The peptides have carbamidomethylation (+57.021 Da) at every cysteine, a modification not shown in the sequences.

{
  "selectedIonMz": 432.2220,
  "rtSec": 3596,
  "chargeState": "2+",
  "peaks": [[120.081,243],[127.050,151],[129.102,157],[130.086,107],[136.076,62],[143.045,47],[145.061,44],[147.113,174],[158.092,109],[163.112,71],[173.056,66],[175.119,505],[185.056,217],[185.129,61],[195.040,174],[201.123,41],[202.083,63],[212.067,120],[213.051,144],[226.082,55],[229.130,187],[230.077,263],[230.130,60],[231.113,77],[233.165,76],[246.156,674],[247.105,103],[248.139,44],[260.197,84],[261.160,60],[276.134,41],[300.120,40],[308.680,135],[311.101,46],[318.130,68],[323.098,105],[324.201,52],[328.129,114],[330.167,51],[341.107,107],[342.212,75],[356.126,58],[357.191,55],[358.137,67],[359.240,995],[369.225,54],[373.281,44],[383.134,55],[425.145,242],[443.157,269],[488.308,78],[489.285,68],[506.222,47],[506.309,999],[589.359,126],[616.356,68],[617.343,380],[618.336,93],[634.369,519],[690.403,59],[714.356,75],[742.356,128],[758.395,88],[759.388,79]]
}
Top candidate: DNQFLAR, 0.99
PTMs: none; Formula: C37H58N12O12; Calculated monoisotopic mass: 862.4297 Da; Matched intensity: 60%; Bonds covered: 5 of 6; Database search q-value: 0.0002; Protein match: Nucleolar protein 14 (NOP14, P78316); Location: 810-816; Stretches of unproven order: D1-N2
Interpreted peaks:
  175.119 y(1)
  246.156 y(2)
  359.240 y(3)
  506.309 y(4)
  634.369 y(5)
  230.077 b(2)
  358.137 b(3)
  158.092 y(1)-NH3
  229.130 y(2)-NH3
  342.212 y(3)-NH3
  489.285 y(4)-NH3
  617.343 y(5)-NH3
  212.067 b(2)-H2O
  213.051 b(2)-NH3
  341.107 b(3)-NH3
  202.083 a(2)
  185.129 internal-LA
  233.165 internal-FL-CO
  248.139 internal-QF-CO
  261.160 internal-FL
  276.134 internal-QF
  120.081 Imm-F

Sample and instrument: The biological source of the sample is Homo sapiens. Experimental condition: strain: HEK293T; material: cells; genotype: 3x-FLAG empty vector; treatment: anti-FLAG pull-down; extract: anti-FLAG immunoprecipitation. Protease: trypsin. Fragmentation was carried out by HCD, with Orbitrap Fusion as the instrument.